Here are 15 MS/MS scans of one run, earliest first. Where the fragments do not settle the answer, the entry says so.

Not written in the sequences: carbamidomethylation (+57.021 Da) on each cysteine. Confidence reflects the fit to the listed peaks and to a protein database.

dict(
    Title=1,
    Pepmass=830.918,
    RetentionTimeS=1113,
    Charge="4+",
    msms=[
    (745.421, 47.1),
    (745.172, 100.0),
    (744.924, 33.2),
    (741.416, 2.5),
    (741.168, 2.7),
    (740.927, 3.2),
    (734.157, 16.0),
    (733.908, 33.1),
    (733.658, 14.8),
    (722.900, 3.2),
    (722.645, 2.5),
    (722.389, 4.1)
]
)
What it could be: no peptide assigned
Observed mass: 3319.643 Da

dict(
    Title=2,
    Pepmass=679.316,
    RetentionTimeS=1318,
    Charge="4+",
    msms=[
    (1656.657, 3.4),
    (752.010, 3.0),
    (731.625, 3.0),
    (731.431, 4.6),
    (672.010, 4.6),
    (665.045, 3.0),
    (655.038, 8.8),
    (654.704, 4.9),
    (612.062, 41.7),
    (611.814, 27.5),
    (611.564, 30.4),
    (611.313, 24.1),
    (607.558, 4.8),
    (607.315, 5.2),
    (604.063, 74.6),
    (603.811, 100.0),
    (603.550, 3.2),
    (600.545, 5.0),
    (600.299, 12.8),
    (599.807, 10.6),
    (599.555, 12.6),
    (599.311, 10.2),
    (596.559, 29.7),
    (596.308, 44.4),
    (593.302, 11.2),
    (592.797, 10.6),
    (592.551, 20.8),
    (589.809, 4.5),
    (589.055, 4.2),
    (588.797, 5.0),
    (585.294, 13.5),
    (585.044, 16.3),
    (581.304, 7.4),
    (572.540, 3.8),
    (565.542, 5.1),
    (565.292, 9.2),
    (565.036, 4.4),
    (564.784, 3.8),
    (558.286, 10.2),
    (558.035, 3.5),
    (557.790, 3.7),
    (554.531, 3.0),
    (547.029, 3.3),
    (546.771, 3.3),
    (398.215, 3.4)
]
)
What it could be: none found
Observed mass: 2713.235 Da

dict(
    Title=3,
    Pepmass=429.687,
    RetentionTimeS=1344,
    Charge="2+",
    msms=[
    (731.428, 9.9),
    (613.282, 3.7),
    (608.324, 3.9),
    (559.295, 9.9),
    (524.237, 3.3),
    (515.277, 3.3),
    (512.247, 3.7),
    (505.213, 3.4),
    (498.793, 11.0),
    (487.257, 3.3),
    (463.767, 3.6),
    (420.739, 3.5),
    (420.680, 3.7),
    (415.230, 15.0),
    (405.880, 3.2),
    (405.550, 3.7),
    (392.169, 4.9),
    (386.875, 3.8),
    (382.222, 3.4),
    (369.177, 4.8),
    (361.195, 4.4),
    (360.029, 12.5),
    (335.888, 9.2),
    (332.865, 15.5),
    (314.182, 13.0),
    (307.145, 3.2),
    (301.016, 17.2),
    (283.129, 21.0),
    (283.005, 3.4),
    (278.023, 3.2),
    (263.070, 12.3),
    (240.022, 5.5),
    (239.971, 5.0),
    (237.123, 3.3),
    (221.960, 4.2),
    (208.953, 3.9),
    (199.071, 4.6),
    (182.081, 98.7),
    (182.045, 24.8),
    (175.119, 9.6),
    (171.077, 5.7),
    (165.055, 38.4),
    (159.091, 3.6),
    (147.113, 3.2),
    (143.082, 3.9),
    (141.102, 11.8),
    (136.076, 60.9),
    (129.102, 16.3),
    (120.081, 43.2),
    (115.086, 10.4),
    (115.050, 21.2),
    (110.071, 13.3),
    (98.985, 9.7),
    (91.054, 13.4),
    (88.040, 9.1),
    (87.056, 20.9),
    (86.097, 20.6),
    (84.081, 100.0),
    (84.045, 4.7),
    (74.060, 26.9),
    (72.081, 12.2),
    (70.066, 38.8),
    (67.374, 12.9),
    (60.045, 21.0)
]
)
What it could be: no peptide assigned
Observed mass: 857.359 Da

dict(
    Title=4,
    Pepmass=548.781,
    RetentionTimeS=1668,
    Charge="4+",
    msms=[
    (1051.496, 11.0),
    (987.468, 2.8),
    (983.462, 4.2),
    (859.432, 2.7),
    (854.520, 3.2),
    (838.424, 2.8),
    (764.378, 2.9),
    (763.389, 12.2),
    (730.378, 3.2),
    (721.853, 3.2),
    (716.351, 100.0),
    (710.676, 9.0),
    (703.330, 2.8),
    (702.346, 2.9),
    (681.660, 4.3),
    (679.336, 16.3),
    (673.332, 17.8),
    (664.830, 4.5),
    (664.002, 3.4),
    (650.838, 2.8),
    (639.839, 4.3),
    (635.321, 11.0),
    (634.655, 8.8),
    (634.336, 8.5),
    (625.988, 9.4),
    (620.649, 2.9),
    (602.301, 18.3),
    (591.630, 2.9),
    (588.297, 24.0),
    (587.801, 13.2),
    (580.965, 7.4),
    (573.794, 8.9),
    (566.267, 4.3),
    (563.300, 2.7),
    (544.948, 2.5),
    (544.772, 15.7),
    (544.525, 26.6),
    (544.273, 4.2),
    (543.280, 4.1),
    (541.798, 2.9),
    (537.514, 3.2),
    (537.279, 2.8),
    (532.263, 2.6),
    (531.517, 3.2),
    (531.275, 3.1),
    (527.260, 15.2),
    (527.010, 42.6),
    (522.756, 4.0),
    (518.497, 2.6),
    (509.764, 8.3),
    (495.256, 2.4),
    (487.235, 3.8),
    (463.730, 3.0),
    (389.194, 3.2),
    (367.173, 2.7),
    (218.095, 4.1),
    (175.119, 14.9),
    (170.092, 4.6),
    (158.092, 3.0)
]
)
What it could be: no confident match
Observed mass: 2191.095 Da

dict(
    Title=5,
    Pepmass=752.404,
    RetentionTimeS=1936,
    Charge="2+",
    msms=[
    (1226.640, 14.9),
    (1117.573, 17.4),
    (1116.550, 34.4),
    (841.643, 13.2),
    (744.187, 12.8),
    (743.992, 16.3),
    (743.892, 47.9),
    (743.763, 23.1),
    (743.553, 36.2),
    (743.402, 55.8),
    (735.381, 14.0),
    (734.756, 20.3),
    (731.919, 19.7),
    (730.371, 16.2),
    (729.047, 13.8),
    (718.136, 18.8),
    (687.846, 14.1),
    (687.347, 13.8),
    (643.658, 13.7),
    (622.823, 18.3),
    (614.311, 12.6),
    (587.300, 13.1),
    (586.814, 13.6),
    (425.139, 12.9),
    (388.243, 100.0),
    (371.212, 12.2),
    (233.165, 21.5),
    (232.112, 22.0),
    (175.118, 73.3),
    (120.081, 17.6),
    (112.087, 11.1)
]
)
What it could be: no confident match
Observed mass: 1502.793 Da

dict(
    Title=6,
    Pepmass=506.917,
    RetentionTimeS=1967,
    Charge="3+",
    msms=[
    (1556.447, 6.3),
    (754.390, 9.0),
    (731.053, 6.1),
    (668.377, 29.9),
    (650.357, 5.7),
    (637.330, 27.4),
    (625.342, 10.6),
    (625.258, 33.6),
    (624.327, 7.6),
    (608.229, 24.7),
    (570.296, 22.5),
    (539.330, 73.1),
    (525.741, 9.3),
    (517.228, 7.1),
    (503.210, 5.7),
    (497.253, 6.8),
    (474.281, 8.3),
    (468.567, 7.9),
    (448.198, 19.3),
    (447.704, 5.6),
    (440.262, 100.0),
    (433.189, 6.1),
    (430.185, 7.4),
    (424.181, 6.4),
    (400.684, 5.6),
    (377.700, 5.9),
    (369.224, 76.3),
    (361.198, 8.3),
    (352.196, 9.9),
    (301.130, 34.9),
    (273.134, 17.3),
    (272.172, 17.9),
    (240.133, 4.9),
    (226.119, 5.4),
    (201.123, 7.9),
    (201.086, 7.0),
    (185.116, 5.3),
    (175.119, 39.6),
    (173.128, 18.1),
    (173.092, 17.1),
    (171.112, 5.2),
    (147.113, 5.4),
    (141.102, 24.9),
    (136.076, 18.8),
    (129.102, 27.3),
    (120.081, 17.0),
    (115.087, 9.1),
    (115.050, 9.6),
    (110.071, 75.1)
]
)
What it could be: unassigned
Observed mass: 1517.729 Da

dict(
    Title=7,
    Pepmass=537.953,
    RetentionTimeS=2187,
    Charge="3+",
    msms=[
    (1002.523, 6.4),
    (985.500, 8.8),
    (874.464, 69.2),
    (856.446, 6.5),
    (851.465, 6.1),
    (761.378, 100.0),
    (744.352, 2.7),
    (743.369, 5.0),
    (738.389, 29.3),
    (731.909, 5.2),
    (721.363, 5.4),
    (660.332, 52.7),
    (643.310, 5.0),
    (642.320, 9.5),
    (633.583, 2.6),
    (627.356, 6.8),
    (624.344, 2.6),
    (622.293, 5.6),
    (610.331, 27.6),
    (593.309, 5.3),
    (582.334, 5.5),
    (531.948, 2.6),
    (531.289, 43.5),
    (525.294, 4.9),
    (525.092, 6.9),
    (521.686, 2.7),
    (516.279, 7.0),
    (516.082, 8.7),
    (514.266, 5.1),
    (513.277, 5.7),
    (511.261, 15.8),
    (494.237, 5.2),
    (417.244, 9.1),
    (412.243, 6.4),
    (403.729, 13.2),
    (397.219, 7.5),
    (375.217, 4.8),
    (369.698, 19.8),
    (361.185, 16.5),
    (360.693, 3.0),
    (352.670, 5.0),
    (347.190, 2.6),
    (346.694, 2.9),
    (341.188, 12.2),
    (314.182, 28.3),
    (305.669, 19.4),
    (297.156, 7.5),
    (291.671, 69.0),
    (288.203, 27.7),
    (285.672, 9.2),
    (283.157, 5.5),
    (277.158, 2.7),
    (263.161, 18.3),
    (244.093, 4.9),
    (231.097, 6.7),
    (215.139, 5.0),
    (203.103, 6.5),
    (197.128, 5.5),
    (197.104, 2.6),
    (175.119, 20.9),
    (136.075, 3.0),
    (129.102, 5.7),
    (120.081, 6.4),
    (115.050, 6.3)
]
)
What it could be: no reliable match
Observed mass: 1610.837 Da

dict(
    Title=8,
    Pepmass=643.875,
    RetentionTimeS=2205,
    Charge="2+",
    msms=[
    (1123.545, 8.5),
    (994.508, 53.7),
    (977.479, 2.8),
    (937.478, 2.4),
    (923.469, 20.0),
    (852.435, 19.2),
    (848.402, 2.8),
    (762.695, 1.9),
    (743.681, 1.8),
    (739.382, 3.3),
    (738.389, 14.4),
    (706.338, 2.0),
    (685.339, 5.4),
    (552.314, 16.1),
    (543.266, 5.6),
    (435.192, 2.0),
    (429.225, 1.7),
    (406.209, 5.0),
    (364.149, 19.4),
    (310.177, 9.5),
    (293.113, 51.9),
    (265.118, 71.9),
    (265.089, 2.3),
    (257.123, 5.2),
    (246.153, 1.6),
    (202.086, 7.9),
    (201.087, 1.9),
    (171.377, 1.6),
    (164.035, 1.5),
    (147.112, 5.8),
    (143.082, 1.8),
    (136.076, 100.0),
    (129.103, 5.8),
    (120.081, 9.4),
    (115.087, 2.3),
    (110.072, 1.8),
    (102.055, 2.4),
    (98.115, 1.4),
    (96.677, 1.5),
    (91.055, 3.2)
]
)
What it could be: not identified
Observed mass: 1285.735 Da

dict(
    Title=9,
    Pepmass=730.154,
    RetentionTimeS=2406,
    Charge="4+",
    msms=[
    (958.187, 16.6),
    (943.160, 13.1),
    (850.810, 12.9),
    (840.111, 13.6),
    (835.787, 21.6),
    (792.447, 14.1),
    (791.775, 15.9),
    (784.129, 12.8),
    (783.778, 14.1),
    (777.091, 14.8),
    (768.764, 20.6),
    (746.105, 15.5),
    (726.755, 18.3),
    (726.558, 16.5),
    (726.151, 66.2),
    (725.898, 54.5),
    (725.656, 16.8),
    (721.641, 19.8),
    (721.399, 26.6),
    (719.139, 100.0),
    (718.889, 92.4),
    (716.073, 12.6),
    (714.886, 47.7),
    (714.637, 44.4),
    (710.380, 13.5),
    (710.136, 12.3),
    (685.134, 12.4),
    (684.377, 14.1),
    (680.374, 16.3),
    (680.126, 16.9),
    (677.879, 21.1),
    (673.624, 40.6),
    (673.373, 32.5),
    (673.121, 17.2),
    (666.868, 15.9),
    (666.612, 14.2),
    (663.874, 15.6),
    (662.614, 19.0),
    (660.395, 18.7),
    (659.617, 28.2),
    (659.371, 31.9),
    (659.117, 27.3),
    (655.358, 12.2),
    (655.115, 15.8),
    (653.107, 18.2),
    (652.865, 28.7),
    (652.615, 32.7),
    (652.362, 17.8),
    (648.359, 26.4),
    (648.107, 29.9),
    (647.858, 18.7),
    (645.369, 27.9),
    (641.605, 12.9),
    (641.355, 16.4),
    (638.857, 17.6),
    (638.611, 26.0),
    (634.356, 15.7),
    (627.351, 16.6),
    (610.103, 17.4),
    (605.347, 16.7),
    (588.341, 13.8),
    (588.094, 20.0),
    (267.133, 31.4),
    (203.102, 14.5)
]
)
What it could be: unknown
Observed mass: 2916.587 Da

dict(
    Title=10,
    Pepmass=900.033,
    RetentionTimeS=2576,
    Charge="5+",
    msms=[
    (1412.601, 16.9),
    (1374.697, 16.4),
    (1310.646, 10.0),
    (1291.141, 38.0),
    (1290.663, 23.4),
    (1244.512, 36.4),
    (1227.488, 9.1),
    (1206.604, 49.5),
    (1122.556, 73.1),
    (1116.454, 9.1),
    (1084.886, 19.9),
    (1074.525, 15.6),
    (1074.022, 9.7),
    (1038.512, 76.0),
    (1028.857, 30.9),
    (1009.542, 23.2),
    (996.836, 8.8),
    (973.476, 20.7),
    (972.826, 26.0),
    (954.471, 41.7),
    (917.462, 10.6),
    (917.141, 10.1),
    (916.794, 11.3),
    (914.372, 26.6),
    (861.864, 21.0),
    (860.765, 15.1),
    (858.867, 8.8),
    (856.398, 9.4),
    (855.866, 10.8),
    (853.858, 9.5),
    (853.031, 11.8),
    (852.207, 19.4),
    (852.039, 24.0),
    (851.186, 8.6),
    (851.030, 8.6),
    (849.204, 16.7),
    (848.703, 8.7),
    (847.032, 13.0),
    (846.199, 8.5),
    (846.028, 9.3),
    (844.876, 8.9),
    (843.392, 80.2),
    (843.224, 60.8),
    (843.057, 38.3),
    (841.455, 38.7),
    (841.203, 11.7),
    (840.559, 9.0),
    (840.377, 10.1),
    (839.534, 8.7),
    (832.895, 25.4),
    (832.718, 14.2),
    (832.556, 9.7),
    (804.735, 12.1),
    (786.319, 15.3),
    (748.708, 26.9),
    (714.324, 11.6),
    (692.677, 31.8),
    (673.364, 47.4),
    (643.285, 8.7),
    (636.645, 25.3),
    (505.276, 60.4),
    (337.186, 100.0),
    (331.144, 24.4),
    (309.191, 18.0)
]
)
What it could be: not identified
Observed mass: 4495.129 Da

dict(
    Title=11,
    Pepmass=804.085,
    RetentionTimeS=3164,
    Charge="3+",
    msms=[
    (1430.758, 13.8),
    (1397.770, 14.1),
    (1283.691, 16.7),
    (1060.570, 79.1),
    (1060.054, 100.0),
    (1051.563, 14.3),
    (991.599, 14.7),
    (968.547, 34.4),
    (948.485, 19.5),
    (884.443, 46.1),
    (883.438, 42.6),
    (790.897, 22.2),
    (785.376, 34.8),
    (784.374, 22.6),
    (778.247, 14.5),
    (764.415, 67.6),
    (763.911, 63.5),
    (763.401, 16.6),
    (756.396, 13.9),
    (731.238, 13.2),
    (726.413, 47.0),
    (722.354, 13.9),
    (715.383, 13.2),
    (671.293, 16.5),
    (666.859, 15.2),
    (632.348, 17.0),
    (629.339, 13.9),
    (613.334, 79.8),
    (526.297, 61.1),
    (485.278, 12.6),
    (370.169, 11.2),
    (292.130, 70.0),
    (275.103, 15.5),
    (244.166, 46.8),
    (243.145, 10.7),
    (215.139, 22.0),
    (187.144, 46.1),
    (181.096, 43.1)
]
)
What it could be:
- YQGTAENHLIDSIK[+114.0429]LSPGQPK (90%)
Intensity explained: 40% | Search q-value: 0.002 | Protein: Ras-related protein Rab-7b (Rab7b, Q8VEA8) | Observed mass: 2409.233 Da | Order not fixed by the main ion series: Y1-Q2, G3-I10, D11-I13, P17-Q19, P20-K21
Fragment ions: 244.166: y2; 275.103: b2-NH3; 292.130: b2; 370.169: int. SPGQ; 526.297: y5; 613.334: y6; 726.413: y7; 968.547: y8; 1060.054: y19^2; 1283.691: y11

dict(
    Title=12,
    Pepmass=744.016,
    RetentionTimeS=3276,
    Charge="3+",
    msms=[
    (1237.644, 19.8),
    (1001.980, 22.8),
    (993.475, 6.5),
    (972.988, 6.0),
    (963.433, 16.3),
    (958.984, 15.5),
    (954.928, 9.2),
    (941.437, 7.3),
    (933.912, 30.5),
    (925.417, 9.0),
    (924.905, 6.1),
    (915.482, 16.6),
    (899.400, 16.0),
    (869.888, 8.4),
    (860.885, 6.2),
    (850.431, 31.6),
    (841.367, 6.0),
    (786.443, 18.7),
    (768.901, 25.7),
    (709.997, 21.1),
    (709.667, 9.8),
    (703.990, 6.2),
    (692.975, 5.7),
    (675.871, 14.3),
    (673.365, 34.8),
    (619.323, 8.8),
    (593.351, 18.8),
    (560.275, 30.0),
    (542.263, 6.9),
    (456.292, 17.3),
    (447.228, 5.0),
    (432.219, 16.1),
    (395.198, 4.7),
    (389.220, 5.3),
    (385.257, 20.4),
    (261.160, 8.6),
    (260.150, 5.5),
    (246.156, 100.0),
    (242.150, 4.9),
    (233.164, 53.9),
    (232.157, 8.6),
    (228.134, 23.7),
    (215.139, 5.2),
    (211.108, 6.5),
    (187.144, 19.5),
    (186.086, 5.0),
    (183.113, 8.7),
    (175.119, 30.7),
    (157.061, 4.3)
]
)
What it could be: no confident match
Observed mass: 2229.026 Da

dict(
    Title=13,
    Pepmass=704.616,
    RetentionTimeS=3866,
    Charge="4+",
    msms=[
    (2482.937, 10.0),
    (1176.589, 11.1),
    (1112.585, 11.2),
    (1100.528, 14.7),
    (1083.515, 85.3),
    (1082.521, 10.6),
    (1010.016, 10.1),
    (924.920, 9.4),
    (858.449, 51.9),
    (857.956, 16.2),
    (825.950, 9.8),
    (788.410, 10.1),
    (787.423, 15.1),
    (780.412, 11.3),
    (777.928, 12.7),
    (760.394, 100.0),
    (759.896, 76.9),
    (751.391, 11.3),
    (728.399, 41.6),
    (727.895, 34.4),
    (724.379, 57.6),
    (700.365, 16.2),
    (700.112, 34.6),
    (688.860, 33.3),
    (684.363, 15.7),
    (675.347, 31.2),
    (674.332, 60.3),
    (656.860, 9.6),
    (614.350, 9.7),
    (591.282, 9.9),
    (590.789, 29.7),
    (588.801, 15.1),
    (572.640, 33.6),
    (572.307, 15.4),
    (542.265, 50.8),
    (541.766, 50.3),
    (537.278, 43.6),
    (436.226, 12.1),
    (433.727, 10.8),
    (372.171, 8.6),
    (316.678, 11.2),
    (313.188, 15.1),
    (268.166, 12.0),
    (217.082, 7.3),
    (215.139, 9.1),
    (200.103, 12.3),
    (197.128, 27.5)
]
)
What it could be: not identified
Observed mass: 2814.435 Da

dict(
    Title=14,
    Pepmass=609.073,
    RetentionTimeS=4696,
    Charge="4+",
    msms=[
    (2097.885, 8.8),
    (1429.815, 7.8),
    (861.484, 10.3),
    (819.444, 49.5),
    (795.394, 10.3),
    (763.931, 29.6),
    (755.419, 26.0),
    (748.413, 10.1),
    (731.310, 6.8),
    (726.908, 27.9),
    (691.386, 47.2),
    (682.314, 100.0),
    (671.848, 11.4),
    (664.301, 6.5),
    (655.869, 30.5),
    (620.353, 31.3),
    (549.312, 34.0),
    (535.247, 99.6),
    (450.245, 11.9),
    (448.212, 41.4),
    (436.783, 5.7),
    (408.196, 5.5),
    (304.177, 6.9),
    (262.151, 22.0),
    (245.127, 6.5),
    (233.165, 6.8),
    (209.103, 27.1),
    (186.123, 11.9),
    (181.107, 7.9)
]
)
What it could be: unidentified
Observed mass: 2432.263 Da

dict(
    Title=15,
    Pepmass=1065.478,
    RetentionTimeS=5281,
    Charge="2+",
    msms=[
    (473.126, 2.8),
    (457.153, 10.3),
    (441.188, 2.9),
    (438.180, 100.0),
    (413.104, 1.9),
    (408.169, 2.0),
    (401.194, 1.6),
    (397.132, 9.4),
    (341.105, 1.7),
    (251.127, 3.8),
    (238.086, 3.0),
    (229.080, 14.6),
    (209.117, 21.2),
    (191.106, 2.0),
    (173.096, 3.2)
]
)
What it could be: no reliable match
Observed mass: 2128.941 Da

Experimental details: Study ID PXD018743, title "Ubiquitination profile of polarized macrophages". The origin of the sample is Mus musculus. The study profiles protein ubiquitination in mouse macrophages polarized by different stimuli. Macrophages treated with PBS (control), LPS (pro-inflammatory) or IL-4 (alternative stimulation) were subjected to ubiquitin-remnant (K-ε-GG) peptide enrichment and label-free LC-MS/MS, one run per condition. Recorded for this sample: material: macrophages; treatment: vehicle (PBS); extract: K-ε-GG ubiquitin remnant peptide enrichment. The protease here was trypsin. MS2 spectra: HCD, acquired on Q Exactive.